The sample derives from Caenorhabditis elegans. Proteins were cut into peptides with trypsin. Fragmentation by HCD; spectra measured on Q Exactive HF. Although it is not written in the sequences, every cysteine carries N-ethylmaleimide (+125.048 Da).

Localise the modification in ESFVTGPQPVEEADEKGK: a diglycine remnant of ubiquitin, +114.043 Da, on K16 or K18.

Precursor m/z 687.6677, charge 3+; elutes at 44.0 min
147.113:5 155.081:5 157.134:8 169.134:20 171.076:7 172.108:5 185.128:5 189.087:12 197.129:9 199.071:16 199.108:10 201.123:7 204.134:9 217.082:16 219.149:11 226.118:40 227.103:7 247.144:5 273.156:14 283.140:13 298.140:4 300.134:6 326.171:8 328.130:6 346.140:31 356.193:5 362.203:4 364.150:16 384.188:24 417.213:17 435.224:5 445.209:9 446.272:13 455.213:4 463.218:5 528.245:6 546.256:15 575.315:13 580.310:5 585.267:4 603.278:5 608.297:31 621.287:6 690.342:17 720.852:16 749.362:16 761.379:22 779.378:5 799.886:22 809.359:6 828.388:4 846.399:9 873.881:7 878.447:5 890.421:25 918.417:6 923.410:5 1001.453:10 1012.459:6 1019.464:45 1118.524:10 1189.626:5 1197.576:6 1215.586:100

The ions y1 at 147.113 and y2 at 204.134 fit K16 and not K18. The site of modification is K16; the peptide is ESFVTGPQPVEEADEK[GG]GK.

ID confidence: high, 99%
Ions assigned: 147.11 -> y1, 155.08 -> int(GP), 169.13 -> int(PV-CO), 189.09 -> a2, 197.13 -> int(PV), 199.07 -> b2-H2O, 201.12 -> int(VT), 204.13 -> y2, 217.08 -> b2, 219.15 -> int(FV-CO), 226.12 -> int(PQ), 247.14 -> int(FV), 283.14 -> int(GPQ), 326.17 -> int(PVE), 346.14 -> b3-H2O, 364.15 -> b3, 384.19 -> int(TGPQ), 435.22 -> a4, 445.21 -> b4-H2O, 446.27 -> y3, 455.21 -> int(PVEE), 463.22 -> b4, 546.26 -> b5-H2O, 575.32 -> y4, 603.28 -> b6-H2O, 608.30 -> y10++, 621.29 -> b6, 690.34 -> y5, 720.85 -> y12++, 749.36 -> y13++, 761.38 -> y6, 799.89 -> y14++, 828.39 -> b8-H2O, 846.40 -> b8, 890.42 -> y7, 1001.45 -> y8-H2O, 1019.46 -> y8, 1118.52 -> y9, 1197.58 -> y10-H2O, 1215.59 -> y10